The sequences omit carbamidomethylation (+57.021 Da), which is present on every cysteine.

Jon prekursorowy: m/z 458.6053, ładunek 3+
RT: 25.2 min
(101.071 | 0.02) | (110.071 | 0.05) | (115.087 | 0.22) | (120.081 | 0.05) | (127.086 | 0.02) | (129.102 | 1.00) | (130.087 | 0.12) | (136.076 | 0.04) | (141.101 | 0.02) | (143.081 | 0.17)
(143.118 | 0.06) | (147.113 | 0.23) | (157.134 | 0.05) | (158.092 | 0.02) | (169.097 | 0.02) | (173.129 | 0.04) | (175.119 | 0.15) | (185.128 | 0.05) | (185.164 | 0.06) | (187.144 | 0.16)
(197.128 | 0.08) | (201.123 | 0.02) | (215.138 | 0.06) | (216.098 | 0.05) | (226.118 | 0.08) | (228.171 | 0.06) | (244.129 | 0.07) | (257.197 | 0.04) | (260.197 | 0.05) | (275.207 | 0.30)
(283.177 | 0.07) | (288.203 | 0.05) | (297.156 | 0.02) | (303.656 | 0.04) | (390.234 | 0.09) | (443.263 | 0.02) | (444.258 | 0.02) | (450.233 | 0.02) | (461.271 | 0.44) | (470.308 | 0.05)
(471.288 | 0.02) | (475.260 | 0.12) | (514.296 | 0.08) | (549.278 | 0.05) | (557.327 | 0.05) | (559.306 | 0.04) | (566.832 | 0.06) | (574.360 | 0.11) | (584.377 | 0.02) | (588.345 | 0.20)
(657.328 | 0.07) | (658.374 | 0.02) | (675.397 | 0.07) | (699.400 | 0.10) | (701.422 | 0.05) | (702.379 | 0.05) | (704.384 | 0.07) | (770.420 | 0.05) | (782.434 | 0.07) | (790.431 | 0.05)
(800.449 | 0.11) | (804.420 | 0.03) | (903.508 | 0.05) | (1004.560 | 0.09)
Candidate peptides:
1. AAVKTIDTIADKK, probability 99%
Modifications: none | Molecular formula: C60H108N16O20 | Monoisotopic mass: 1372.7926 Da | Matched intensity: 68% | Backbone bonds with an ion: 11 of 12 | Precursor neutral mass: 1372.794 Da
Fragment annotation:
(101.071 | 0.02) <none> | (110.071 | 0.05) <none> | (115.087 | 0.22) <a2> | (120.081 | 0.05) <none> | (127.086 | 0.02) <none> | (129.102 | 1.00) <y1-H2O> | (130.087 | 0.12) <y1-NH3> | (136.076 | 0.04) <none> | (141.101 | 0.02) <none> | (143.081 | 0.17) <b2>
(143.118 | 0.06) <none> | (147.113 | 0.23) <y1> | (157.134 | 0.05) <internal-IA-CO> | (158.092 | 0.02) <none> | (169.097 | 0.02) <none> | (173.129 | 0.04) <none> | (175.119 | 0.15) <none> | (185.128 | 0.05) <internal-IA> | (185.164 | 0.06) <none> | (187.144 | 0.16) <internal-TI-CO>
(197.128 | 0.08) <internal-TI-H2O> | (201.123 | 0.02) <none> | (215.138 | 0.06) <internal-TI> | (216.098 | 0.05) <none> | (226.118 | 0.08) <none> | (228.171 | 0.06) <internal-VK> | (244.129 | 0.07) <internal-DK> | (257.197 | 0.04) <y2-H2O> | (260.197 | 0.05) <none> | (275.207 | 0.30) <y2>
(283.177 | 0.07) <none> | (288.203 | 0.05) <none> | (297.156 | 0.02) <none> | (303.656 | 0.04) <none> | (390.234 | 0.09) <y3> | (443.263 | 0.02) <y4-H2O> | (444.258 | 0.02) <none> | (450.233 | 0.02) <none> | (461.271 | 0.44) <y4> | (470.308 | 0.05) <none>
(471.288 | 0.02) <b5> | (475.260 | 0.12) <none> | (514.296 | 0.08) <none> | (549.278 | 0.05) <none> | (557.327 | 0.05) <y5-NH3> | (559.306 | 0.04) <none> | (566.832 | 0.06) <y10(2+)> | (574.360 | 0.11) <y5> | (584.377 | 0.02) <b6> | (588.345 | 0.20) <none>
(657.328 | 0.07) <none> | (658.374 | 0.02) <y6-NH3> | (675.397 | 0.07) <y6> | (699.400 | 0.10) <b7> | (701.422 | 0.05) <none> | (702.379 | 0.05) <none> | (704.384 | 0.07) <none> | (770.420 | 0.05) <none> | (782.434 | 0.07) <b8-H2O> | (790.431 | 0.05) <y7>
(800.449 | 0.11) <b8> | (804.420 | 0.03) <none> | (903.508 | 0.05) <y8> | (1004.560 | 0.09) <y9>

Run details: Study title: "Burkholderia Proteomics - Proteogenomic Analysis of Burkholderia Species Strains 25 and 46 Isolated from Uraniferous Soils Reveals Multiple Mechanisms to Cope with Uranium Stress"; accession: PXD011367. Sample source (organism): Burkholderia sp. H5.7(2011). Conditions of this sample: strain: SRS-46; genome: SAMN08567954; material: cells; treatment: uranyl nitrate; dose: 1000 µM uranium; time: 1 day; medium: 4 M medium with 0.04% yeast extract. The proteins underwent trypsin digestion. The instrument in this experiment was Q Exactive.